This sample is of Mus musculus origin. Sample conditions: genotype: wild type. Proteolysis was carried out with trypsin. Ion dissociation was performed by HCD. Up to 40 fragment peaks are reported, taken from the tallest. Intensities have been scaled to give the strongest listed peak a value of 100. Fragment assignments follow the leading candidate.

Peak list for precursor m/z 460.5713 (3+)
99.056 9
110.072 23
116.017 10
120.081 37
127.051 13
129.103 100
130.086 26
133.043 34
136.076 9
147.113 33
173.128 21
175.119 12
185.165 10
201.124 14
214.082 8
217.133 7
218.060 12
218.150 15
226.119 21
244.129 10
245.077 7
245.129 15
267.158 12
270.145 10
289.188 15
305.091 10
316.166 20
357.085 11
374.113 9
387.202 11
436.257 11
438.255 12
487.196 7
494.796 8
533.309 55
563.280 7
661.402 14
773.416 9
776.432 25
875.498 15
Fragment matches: 120.081 = immonium F; 129.103 = y_1-H2O; 130.086 = y_1-NH3; 133.043 = a_1; 147.113 = y_1; 201.124 = y_2-NH3; 217.133 = internal-PF-CO; 218.060 = b_2; 218.150 = y_2; 244.129 = internal-DK; 245.129 = internal-PF; 267.158 = y_5 2+; 289.188 = y_3; 305.091 = b_3; 316.166 = internal-PFA; 374.113 = b_4-H2O; 387.202 = internal-PFAA; 436.257 = y_4; 438.255 = y_8 2+; 487.196 = b_5-H2O; 494.796 = y_9 2+; 533.309 = y_5; 661.402 = y_6; 776.432 = y_7; 875.498 = y_8
ID: C(+57.02)GSSLVDKPFAAK
Probability correct: 0.99
PTMs: carbamidomethylation on C1
Calculated mass: 1378.6915 Da
Precursor mass error: +0.4 ppm
Share of listed intensity explained: 75%
Bond coverage: 11 of 12
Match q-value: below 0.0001
Protein: Four and a half LIM domains protein 2 (Fhl2, O70433)
Species: Mus musculus
Measured neutral mass: 1378.692 Da